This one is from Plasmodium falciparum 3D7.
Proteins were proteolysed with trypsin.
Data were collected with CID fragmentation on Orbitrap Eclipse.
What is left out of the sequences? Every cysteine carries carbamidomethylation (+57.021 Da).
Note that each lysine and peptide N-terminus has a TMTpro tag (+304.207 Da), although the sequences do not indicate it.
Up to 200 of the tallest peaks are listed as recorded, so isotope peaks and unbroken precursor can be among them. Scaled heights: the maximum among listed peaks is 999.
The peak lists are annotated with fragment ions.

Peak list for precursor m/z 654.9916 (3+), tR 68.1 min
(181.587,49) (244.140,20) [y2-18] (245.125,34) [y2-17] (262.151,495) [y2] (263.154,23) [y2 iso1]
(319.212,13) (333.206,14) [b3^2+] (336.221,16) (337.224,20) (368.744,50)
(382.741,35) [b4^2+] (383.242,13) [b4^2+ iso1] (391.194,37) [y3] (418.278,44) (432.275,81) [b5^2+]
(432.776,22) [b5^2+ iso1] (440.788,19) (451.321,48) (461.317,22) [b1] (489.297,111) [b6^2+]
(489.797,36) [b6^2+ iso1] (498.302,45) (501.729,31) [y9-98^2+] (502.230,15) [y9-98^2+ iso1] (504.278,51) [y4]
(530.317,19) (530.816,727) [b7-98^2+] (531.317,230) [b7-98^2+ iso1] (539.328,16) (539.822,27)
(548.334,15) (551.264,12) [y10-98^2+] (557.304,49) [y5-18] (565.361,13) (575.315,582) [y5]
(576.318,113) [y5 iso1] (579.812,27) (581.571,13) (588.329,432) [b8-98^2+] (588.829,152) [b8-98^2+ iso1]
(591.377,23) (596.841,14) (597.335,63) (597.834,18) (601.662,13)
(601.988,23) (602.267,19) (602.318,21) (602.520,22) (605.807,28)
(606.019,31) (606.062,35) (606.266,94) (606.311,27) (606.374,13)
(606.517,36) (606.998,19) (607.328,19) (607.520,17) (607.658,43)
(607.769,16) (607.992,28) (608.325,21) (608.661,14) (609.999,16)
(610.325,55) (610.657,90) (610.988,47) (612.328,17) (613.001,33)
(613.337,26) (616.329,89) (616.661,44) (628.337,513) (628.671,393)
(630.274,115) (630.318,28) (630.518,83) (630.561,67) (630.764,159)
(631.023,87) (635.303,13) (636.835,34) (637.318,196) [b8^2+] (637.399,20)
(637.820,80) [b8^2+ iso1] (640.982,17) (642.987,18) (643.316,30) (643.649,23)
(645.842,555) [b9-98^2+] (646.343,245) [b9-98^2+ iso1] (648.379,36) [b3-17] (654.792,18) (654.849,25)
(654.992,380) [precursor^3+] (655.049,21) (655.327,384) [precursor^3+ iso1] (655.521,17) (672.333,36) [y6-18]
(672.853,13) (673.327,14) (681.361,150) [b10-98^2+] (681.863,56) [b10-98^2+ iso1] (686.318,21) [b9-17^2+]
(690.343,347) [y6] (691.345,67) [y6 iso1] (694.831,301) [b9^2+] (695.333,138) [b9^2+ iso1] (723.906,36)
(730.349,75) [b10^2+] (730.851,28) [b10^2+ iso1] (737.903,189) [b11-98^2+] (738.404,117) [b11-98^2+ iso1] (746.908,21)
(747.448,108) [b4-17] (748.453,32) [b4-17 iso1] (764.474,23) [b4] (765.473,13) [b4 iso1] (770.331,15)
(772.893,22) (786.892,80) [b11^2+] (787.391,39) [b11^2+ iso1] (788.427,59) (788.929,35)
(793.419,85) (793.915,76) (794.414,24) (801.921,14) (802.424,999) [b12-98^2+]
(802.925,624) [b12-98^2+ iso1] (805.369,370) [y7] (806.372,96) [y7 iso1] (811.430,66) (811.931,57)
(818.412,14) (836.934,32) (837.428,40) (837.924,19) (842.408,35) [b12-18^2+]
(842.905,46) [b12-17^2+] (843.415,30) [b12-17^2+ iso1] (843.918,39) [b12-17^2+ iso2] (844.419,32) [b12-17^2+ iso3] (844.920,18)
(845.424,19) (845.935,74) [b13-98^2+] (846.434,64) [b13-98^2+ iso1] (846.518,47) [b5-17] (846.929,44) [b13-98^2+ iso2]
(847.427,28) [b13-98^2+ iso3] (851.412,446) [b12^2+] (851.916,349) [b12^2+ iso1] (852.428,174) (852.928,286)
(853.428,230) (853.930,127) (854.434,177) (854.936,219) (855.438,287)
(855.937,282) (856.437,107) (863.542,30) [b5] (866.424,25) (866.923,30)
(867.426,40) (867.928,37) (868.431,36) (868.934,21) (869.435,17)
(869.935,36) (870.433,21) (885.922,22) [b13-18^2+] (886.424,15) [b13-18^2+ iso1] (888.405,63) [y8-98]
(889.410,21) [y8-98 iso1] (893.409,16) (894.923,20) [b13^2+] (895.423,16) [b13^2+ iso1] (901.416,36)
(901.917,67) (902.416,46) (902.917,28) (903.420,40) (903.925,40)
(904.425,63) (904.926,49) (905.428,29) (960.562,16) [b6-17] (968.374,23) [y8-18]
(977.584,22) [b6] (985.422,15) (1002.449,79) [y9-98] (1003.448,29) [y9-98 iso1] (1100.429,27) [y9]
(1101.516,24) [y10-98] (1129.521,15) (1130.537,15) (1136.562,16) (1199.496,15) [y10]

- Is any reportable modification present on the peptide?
  Yes, the following: phosphorylation on T7.

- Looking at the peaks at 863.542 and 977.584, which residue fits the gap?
  The spacing of 114.042 matches asparagine (N), whose residue mass is 114.043.

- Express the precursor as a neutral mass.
  1961.953 Da. Working: subtract the proton mass 1.00728 from the m/z, then multiply by 3.

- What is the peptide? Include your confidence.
  RFGVVNT[Phospho]DDALESR
Certainty: 99%

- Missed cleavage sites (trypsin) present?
  1, on the C-terminal side of R1.

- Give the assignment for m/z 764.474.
  Identity of m/z 764.474: b4 - the first 4 residues (RFGV), charge 1+.

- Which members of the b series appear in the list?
  b1, b3, b4, b5, b6, b8, b9, b10, b11, b12 and b13.

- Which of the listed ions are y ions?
  y2, y3, y4, y5, y6, y7, y9 and y10.